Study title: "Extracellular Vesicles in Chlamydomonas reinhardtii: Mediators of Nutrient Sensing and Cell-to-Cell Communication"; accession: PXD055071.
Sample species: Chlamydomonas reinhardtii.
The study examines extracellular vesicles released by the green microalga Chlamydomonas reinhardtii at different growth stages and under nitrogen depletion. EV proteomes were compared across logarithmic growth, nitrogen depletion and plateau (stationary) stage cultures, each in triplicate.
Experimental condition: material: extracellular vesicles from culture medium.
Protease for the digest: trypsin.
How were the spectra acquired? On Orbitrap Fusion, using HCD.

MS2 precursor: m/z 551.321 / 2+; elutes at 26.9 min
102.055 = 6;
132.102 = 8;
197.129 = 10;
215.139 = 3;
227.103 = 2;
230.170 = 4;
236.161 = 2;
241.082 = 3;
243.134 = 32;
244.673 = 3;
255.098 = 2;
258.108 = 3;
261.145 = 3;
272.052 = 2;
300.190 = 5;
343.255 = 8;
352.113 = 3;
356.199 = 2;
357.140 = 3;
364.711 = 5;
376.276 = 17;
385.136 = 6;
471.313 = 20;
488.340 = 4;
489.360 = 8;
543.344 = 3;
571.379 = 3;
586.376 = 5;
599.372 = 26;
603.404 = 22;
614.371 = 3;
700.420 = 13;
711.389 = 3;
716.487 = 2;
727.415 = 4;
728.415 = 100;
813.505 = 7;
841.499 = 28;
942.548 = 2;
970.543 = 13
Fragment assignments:
  132.10 y1
  261.15 y2
  343.26 b1
  471.31 b2
  599.37 b3
  728.42 b4
  841.50 b5
  970.54 b6
  243.13 y2-H2O
  711.39 b4-NH3
  571.38 a3
  700.42 a4
  813.51 a5
  942.55 a6
  258.11 int. QE
  102.06 imm. E
  230.17 intact tag
Best hit: [TMT6plex]-LQQEIEL 50%; else [TMT6plex]-LQQELEL 50%
Neutral mass: 1100.627 Da